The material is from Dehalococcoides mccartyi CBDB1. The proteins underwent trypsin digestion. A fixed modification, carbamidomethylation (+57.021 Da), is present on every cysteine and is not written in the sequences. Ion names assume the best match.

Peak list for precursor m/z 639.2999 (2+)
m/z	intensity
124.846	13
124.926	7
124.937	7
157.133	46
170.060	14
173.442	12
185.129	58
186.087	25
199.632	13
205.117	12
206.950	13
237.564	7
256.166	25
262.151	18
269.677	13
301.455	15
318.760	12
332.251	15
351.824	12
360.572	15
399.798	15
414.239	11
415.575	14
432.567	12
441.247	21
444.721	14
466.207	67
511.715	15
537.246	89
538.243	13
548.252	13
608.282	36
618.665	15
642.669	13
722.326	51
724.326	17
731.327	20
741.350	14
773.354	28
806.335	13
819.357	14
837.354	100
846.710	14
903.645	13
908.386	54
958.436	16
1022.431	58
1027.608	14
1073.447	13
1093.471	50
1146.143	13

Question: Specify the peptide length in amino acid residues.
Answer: A total of 13 residues.

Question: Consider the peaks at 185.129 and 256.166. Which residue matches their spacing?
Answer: Spacing 71.037 -> alanine (A), residue mass 71.037.

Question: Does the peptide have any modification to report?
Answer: Yes, it has oxidation on M11.

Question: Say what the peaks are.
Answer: 262.151 = y2, 466.207 = y4, 537.246 = y5, 608.282 = y6, 722.326 = y7, 837.354 = y8, 908.386 = y9, 1022.431 = y10, 511.715 = y10^2, 1093.471 = y11, 185.129 = b2, 256.166 = b3, 441.247 = b5, 741.350 = b8, 773.354 = y8-CH4SO, 958.436 = y10-CH4SO, 724.326 = b8-NH3, 157.133 = a2, 186.087 = internal AN

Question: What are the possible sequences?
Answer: ALANADNAAGM(+15.99)SR (very strong, 99%)

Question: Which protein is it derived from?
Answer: DNA alkylation repair protein (cbdbA559, A0A916KM25), residues 19 to 31.

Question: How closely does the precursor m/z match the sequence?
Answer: We calculate m/z 639.2988, so the error is +1.8 ppm.

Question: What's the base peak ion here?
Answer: You are looking at y8 at m/z 837.354, which corresponds to the last 8 residues (DNAAGMSR), charge 1+.